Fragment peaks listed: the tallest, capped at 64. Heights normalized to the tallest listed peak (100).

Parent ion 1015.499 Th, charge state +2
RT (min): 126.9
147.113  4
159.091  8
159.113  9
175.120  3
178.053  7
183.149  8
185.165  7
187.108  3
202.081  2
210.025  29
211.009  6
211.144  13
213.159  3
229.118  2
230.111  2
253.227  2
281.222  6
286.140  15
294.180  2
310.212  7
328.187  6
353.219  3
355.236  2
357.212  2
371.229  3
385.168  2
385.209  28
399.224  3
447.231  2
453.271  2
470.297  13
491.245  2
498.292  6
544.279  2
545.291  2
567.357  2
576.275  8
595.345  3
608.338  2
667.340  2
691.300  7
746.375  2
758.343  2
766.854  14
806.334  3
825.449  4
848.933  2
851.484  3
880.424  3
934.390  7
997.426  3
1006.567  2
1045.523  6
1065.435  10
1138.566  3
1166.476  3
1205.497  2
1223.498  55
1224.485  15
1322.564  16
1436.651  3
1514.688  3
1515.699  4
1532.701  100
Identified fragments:
1532.70 → y14
1223.50 → y11
385.21 → b4
1322.56 → y12
286.14 → int. IDG
766.85 → y14^2
211.14 → int. LP
470.30 → a5
1065.44 → y9
183.15 → int. LP-CO
576.28 → y5
934.39 → y8
310.21 → int. PLV
691.30 → y6
185.17 → a2
498.29 → b5
328.19 → b3
1515.70 → y14-H2O M+1
399.22 → int. IDGL
213.16 → b2
1166.48 → y10
595.35 → b6
1514.69 → y14-H2O
175.12 → y1
371.23 → int. LVGT
806.33 → y7
758.34 → y14-NH3^2
1205.50 → y11-H2O
447.23 → y4
229.12 → int. ID
357.21 → a4
Plausible peptides: {"VIDGLPLVGTMQDDEQSGR": "almost certain, 99%"}
Source protein: CG7359 (CG7359, A0A3Q7YTS9)
Protein positions: 10-28
Protein's organism: Drosophila melanogaster
Measured neutral mass: 2028.983 Da
Order taken from the database: V1-I2, Q16-G18

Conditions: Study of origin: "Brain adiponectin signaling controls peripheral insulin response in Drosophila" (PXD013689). The origin of the sample is Drosophila melanogaster. Experimental condition: material: whole larvae lysate; extract: anti-Myc immunoprecipitation. Protein cleavage by trypsin. Acquisition was done on Q Exactive.